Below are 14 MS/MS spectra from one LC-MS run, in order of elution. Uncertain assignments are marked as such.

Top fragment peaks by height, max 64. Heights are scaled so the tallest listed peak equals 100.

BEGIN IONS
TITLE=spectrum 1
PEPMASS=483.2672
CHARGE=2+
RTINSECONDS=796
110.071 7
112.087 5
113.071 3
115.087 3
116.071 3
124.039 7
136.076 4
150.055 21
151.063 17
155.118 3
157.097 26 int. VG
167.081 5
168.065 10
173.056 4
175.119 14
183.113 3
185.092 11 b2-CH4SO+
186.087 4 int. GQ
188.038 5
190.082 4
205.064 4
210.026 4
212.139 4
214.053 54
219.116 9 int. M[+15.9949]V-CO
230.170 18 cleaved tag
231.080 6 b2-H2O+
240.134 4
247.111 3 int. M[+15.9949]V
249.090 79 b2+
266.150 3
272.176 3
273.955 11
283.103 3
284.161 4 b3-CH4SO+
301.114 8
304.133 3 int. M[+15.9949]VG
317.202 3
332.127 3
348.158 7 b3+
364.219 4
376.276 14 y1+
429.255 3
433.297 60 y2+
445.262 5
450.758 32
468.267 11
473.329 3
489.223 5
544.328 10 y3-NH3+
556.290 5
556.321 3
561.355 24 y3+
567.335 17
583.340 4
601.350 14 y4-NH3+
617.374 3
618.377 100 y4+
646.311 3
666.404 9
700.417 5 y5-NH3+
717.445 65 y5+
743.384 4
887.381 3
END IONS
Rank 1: TM[+15.9949]VGQGK[+229.1629] (prob. 99%)
Bonds covered: 5 of 6
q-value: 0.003
Observed mass: 964.520 Da
Order not fixed by the main ion series: T1-M2

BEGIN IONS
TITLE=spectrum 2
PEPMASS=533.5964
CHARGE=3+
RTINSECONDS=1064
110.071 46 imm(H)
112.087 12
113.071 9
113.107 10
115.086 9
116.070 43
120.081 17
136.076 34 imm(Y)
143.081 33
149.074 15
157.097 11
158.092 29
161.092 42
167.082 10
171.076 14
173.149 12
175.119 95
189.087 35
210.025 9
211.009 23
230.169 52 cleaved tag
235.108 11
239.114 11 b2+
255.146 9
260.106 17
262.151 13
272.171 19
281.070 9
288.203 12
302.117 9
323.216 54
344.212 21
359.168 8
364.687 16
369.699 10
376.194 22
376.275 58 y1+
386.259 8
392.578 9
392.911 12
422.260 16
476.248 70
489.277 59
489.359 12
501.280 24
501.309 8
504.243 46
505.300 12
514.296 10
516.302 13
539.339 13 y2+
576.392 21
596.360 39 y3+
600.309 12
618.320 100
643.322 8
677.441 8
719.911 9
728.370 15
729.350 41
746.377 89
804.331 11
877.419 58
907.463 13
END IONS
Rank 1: THSQGGYGSQGYK[+229.1629] (prob. 60%); else another sequence or form (prob. 40%)
Observed mass: 1597.767 Da

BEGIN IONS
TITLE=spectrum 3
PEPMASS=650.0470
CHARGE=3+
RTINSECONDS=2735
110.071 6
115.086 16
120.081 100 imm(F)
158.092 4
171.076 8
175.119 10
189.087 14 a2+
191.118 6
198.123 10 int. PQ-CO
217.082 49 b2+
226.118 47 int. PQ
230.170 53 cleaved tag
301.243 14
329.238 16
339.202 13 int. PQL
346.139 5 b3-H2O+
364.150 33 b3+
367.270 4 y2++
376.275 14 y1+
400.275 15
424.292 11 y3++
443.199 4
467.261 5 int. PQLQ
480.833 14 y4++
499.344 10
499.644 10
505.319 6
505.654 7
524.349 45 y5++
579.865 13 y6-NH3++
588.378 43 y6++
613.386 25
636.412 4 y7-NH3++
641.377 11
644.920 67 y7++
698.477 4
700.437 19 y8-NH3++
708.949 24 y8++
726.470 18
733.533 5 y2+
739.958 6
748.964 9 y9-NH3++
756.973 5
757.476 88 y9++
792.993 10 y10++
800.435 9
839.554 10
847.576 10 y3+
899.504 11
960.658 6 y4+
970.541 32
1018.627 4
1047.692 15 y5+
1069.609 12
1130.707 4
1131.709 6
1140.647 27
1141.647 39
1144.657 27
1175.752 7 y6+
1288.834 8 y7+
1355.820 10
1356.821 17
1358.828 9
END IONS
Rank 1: TDFAPQLQSLNK[+229.1629]K[+229.1629] (prob. 99%)
Bonds covered: 11 of 12
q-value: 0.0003
Observed mass: 1947.119 Da
Order not fixed by the main ion series: T1-D2

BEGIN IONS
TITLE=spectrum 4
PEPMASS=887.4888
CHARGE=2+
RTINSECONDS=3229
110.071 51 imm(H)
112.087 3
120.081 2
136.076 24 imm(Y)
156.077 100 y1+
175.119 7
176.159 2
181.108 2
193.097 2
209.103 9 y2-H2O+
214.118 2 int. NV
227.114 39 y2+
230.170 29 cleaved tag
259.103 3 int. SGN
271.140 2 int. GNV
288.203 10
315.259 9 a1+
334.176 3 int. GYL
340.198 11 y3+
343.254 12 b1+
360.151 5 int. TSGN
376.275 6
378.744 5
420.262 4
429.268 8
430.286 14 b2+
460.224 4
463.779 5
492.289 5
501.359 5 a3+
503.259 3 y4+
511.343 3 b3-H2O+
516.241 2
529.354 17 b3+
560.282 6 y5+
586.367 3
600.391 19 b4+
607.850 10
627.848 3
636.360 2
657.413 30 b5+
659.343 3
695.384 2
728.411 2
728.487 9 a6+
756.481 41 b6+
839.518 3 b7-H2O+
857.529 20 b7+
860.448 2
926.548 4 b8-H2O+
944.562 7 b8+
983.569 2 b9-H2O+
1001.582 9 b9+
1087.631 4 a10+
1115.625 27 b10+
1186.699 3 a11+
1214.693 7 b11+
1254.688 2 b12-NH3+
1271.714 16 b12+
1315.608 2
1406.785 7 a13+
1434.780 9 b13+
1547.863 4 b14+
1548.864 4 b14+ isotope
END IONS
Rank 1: [+229.1629]-ISVAGVTSGNVGYLAH (prob. 99%)
Bonds covered: 15 of 15
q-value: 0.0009
Observed mass: 1772.963 Da
Order not fixed by the main ion series: none

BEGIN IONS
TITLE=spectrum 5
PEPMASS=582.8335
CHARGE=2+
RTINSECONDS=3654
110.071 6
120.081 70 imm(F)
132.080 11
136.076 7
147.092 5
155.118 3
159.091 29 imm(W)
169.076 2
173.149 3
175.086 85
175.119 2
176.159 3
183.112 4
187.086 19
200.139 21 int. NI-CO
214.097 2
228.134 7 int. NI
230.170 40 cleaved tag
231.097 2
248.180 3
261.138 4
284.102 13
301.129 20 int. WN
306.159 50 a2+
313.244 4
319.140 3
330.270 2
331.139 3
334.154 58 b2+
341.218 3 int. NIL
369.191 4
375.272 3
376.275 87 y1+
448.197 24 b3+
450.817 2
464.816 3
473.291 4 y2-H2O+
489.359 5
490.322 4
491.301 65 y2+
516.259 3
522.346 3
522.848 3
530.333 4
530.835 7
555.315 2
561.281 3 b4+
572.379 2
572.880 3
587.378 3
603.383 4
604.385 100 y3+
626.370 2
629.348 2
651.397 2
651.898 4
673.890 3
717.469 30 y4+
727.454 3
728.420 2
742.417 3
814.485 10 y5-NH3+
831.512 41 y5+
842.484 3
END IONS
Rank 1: FWNILDK[+229.1629] (prob. 98%)
Bonds covered: 5 of 6
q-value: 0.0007
Observed mass: 1163.652 Da
Order not fixed by the main ion series: F1-W2

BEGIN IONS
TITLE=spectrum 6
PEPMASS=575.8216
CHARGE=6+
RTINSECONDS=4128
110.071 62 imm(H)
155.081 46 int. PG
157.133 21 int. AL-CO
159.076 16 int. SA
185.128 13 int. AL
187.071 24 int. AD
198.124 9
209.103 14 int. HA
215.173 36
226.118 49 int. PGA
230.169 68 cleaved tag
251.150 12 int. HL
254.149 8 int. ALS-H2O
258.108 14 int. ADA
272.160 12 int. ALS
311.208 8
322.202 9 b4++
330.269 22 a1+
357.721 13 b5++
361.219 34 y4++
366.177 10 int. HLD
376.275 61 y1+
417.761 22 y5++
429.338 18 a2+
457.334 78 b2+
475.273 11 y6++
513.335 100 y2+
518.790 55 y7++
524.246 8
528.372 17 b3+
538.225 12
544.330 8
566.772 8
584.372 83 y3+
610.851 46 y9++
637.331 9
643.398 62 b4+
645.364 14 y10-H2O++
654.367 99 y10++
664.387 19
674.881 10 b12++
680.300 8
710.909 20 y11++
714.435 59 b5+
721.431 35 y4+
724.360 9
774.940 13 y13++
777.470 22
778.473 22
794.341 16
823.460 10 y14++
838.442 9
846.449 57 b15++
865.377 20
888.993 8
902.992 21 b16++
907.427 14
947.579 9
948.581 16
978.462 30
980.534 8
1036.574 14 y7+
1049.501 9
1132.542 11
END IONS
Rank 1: K[+229.1629]VADALANAAGHLDDLPGALSALSDLHAHK[+229.1629] (prob. 98%)
Bonds covered: 18 of 29
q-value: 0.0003
Observed mass: 3448.886 Da
Order not fixed by the main ion series: K1-V2, L6-H12, L13-D15, G18-A19, A22-L23

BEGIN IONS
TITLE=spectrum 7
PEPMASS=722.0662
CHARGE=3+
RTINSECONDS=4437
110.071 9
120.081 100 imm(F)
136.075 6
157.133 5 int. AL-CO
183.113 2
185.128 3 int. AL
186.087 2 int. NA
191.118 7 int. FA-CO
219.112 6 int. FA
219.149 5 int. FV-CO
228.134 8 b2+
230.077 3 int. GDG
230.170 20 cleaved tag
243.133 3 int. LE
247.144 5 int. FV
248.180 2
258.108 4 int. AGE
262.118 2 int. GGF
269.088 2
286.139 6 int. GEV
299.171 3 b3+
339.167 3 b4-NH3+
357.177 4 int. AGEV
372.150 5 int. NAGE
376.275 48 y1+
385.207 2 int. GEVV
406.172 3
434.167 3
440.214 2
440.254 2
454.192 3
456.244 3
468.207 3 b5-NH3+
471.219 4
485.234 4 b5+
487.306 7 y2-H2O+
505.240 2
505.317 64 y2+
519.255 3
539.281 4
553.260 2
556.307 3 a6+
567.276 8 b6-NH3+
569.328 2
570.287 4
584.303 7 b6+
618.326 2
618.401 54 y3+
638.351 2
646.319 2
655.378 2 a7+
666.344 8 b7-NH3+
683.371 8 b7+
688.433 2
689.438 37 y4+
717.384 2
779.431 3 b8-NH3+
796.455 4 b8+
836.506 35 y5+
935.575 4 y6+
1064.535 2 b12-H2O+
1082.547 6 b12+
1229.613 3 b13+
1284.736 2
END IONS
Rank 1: LNAGEVVIGDGGFVFALEK[+229.1629] (prob. 99%)
Bonds covered: 13 of 18
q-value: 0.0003
Observed mass: 2163.177 Da
Order not fixed by the main ion series: L1-N2, G4-E5, G9-G12

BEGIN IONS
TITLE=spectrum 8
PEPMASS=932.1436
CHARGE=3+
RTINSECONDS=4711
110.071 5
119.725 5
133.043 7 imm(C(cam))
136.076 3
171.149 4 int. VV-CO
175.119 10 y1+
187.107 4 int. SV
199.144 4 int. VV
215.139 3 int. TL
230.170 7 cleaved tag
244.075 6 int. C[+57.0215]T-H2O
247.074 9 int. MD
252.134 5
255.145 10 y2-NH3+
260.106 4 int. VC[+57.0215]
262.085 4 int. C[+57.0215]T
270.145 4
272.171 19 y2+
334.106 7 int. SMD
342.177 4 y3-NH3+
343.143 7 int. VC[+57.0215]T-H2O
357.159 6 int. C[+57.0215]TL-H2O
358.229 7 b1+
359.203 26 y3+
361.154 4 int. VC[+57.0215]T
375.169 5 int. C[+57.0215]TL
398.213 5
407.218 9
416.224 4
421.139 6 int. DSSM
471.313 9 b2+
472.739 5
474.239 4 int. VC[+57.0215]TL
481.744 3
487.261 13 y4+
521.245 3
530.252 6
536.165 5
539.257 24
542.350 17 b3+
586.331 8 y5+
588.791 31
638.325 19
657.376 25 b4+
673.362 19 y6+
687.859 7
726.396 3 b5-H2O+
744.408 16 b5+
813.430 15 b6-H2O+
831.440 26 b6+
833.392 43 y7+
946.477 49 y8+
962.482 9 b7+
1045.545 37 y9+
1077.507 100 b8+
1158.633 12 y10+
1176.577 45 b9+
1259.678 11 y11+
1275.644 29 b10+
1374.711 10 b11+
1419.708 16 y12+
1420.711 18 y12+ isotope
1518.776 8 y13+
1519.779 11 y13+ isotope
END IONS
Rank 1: [+229.1629]-QLADSSMDVVVC[+57.0215]TLVLC[+57.0215]SVQSPR via the M+1 peak (prob. 99%)
Bonds covered: 22 of 22
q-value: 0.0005
Observed mass: 2793.409 Da (M+1 peak)
Order not fixed by the main ion series: none

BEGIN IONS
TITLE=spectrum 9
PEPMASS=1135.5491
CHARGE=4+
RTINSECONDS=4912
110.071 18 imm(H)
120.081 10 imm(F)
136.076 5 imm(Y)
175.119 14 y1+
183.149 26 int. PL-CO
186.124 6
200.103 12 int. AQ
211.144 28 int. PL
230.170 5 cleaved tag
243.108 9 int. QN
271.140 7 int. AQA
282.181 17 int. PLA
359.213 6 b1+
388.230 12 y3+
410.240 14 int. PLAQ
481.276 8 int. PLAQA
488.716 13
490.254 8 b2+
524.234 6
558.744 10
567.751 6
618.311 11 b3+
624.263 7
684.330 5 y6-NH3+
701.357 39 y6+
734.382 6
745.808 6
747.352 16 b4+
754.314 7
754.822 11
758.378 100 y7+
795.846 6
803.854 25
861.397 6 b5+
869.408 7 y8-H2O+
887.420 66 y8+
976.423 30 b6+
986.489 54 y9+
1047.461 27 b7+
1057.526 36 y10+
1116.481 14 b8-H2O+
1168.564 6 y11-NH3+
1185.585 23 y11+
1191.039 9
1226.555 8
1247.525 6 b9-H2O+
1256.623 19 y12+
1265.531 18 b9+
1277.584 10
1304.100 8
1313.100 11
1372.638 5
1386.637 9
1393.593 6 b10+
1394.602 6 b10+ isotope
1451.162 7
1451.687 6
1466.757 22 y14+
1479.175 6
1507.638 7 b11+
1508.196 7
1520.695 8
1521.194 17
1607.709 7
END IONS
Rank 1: [+229.1629]-EMQENDASMQNVVFDYLH[+15.9949]ATAFQGTPLAQAVEGPSENVR (prob. 75%); else [+229.1629]-EMQENDASMQNVVFDYLHATAFQGTP[+15.9949]LAQAVEGPSENVR (prob. 15%)
Positional isomers that this scan does not fully resolve.
Observed mass: 4538.167 Da

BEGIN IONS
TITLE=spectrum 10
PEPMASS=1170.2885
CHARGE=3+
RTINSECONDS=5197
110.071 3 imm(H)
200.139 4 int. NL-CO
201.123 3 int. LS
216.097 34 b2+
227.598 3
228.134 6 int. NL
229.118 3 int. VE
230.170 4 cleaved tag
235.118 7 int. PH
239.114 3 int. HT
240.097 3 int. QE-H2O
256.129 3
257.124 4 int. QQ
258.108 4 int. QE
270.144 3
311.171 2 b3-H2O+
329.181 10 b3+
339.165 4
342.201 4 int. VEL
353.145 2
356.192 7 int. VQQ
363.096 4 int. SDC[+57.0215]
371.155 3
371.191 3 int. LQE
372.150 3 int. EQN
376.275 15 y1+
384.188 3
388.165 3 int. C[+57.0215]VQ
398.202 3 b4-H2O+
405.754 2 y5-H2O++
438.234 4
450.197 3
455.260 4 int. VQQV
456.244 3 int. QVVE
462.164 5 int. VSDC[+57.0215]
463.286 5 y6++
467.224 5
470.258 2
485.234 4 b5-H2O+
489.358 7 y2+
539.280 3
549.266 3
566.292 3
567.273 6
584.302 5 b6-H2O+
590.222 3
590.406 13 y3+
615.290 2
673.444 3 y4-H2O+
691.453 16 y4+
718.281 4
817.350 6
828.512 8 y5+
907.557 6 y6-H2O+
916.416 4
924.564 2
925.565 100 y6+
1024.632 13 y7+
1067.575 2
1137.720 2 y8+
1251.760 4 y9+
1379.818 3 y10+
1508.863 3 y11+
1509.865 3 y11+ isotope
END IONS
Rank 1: TNLSSVSDC[+57.0215]VQQVVELLQEQNIVPHTTIK[+229.1629] (prob. 90%)
Bonds covered: 13 of 28
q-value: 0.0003
Observed mass: 3507.844 Da
Order not fixed by the main ion series: T1-N2, S4-Q18

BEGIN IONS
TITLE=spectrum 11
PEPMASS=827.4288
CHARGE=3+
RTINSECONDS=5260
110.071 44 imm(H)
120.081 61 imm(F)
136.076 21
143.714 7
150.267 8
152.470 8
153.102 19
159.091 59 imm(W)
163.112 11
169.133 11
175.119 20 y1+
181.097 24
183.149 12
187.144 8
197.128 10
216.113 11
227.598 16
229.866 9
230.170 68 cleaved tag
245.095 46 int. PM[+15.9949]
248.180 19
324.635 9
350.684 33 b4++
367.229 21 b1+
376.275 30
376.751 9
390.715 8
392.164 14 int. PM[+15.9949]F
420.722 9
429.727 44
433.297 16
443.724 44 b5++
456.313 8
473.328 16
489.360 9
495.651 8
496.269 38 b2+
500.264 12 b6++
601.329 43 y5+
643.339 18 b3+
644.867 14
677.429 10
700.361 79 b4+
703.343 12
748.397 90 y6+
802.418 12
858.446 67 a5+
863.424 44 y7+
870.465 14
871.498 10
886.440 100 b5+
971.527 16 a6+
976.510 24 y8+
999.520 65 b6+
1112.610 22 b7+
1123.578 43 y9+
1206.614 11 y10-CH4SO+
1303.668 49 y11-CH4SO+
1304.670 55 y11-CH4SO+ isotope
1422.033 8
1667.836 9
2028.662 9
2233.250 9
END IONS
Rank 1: [+229.1629]-HEFGWIIPM[+15.9949]FLDFPLSER via the M+1 peak (prob. 98%)
Bonds covered: 13 of 17
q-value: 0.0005
Observed mass: 2479.265 Da (M+1 peak)
Order not fixed by the main ion series: P8-M9, P14-E17

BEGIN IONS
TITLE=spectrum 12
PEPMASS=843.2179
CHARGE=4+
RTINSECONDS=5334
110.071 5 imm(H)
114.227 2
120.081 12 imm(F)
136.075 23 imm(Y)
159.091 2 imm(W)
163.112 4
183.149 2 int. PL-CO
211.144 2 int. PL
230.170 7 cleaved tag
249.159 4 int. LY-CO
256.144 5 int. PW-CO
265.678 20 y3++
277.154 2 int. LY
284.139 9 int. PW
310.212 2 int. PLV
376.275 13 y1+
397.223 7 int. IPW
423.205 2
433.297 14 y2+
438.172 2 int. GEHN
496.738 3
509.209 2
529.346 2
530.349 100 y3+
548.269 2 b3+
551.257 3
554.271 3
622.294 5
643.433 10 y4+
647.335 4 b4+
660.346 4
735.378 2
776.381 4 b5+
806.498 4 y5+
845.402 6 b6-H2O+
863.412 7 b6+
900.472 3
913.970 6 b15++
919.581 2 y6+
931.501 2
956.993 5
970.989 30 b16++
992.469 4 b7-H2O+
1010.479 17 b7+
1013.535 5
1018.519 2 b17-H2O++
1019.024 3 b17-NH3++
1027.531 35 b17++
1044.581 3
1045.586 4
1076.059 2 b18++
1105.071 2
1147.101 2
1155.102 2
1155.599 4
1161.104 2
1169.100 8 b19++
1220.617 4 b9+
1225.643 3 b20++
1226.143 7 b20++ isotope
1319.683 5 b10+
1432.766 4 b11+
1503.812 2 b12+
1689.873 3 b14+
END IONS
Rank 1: [+229.1629]-GC[+57.0215]TVESFPLVIAGEHNIPWLLYLPGK[+229.1629] via the M+1 peak (prob. 99%)
Bonds covered: 21 of 25
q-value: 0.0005
Observed mass: 3368.842 Da (M+1 peak)
Order not fixed by the main ion series: G1-T3, P8-L9, G13-E14

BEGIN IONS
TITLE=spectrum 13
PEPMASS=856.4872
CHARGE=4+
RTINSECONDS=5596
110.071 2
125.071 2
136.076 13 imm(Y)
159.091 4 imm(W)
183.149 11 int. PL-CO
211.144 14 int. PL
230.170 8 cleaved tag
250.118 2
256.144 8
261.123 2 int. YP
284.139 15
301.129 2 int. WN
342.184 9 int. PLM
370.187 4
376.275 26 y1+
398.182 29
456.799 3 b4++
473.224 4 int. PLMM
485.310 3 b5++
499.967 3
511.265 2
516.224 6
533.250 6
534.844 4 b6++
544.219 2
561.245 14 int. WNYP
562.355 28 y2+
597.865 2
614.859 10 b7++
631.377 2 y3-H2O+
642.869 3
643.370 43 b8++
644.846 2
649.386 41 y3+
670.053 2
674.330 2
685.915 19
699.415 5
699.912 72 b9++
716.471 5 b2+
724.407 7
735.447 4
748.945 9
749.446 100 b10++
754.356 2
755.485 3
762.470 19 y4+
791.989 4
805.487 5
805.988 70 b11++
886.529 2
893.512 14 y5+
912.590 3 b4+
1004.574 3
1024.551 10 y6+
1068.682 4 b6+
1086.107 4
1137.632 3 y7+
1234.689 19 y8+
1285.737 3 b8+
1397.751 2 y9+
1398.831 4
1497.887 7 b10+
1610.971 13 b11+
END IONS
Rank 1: [+229.1629]-K[+229.1629]EPVGVC[+57.0215]GIVIP[+15.9949]WNYPLMMLSWK[+229.1629] via the M+2 peak (prob. 65%); else [+229.1629]-K[+229.1629]EPVGVC[+57.0215]GIVIPW[+15.9949]NYPLMMLSWK[+229.1629] via the M+2 peak (prob. 10%); else [+229.1629]-K[+229.1629]EPVGVC[+57.0215]GIVIPWNYP[+15.9949]LMMLSWK[+229.1629] via the M+2 peak (prob. 10%)
Positional isomers that this scan does not fully resolve.
Observed mass: 3421.920 Da (M+2 peak)

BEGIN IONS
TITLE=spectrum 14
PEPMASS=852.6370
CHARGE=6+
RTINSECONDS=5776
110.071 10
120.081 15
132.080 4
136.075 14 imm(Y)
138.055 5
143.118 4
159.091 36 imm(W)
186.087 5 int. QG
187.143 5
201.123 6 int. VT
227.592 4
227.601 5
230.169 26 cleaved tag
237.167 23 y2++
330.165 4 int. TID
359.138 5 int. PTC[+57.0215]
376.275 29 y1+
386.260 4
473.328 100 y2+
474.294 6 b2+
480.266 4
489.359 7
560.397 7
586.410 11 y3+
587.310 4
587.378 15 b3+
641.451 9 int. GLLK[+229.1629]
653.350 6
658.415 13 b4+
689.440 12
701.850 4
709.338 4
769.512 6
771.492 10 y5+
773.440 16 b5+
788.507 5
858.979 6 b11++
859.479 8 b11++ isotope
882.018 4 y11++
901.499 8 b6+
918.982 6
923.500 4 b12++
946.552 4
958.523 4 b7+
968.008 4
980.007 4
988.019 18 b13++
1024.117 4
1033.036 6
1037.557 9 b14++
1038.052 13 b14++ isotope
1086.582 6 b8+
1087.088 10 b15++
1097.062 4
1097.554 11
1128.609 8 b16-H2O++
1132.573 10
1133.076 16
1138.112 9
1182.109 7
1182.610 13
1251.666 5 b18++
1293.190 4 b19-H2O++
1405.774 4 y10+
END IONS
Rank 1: [+229.1629]-MLLADQGQSWK[+229.1629]EEVVTIDTWM[+15.9949]QGLLK[+229.1629]PTC[+57.0215]LYGQLPK[+229.1629] via the M+1 peak (prob. 98%)
Bonds covered: 19 of 35
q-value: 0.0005
Observed mass: 5109.778 Da (M+1 peak)
Order not fixed by the main ion series: M1-L2, S9-K11, T16-D18, T19-L25, P27-Y31, G32-Q33

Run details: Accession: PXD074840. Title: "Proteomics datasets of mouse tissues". The sample was sourced from Mus musculus. Proteins were proteolysed with trypsin. MS instrument: Orbitrap Exploris 240 | fragmentation: HCD.